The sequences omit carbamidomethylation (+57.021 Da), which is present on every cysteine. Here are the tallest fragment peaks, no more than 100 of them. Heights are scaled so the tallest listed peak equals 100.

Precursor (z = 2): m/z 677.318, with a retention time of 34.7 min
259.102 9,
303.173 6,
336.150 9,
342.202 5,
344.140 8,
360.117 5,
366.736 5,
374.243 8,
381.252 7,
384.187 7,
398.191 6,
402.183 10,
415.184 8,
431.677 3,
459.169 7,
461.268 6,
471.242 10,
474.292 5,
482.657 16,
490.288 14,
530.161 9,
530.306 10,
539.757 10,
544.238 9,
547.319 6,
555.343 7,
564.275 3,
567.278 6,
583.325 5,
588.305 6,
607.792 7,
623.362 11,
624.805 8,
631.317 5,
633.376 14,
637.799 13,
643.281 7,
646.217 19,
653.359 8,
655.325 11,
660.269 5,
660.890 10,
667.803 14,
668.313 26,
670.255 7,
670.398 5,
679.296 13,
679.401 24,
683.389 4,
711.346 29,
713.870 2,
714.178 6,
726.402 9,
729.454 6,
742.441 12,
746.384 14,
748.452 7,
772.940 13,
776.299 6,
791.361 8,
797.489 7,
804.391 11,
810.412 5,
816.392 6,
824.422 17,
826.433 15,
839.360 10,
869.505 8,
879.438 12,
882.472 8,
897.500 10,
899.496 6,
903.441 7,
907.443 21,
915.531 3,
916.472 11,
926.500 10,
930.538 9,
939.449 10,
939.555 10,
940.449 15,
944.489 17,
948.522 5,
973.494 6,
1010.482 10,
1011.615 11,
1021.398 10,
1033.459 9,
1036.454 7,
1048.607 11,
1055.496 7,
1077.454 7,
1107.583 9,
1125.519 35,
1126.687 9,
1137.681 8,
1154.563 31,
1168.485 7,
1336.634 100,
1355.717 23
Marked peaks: 564.275 [y5+]; 711.346 [y6+]; 824.422 [y7+]; 939.449 [y8+]; 1010.482 [y9+]; 1125.519 [y10+]; 344.140 [b3+]; 415.184 [b4+]; 643.281 [b6+]; 903.441 [b8+]; 668.313 [precursor-H2O++]
Possible sequences:
1. DLDADIFICGSK, high
Modifications: only the fixed ones; Chemical formula: C58H92N14O21S; Theoretical neutral mass: 1352.6282 Da; Intensity explained: 15%; Bonds covered: 7 of 11; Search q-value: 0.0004; Protein's organism: Periconia digitata; Peptide ends: one end was not made by the enzyme

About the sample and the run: The sample analysed here came from Periconia digitata. Conditions of this sample: strain: Y3 (CNCM I-4278); material: mycelium. Peptides were produced with trypsin as the protease. What were the spectra measured on? timsTOF Pro.